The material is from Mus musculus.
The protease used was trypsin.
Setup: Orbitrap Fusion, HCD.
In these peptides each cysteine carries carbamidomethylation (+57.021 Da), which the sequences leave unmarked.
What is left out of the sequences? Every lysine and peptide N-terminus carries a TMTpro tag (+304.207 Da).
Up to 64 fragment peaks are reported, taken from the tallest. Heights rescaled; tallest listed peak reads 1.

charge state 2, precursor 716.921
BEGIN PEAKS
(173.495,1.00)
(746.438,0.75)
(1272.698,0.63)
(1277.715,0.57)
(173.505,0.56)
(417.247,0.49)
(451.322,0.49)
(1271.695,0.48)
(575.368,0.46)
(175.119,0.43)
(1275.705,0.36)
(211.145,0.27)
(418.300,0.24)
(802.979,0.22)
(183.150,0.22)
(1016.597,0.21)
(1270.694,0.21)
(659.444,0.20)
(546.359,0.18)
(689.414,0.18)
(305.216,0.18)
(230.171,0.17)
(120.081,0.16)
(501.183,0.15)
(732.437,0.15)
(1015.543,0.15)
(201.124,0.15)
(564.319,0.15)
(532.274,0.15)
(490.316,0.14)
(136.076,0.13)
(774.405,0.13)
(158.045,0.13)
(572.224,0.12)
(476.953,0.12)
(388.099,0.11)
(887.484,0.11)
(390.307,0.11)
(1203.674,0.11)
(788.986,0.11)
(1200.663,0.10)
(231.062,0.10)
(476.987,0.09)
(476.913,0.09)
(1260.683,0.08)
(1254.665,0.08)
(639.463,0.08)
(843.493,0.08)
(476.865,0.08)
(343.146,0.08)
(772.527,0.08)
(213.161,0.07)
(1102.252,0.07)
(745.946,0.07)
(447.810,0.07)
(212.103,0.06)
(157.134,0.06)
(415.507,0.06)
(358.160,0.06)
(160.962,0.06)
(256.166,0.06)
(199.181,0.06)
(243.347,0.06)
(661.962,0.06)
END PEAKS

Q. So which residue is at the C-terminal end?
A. Arginine, written R.

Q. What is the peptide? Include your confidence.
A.
- LQLLEDLER, 0.99

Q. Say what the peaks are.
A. y1 = 175.119; y3 = 417.247; y4 = 532.274; y6 = 774.405; y7 = 887.484; y8 = 1015.543; b1 = 418.300; b2 = 546.359; b3 = 659.444; b4 = 772.527; b6 = 1016.597; a1 = 390.307; whole tag = 305.216

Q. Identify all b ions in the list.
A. b1, b2, b3, b4 and b6.

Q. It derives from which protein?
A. Laminin subunit beta-1 (Lamb1, P02469), residues 1737 to 1745.

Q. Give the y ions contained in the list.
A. y1, y3, y4, y6, y7 and y8.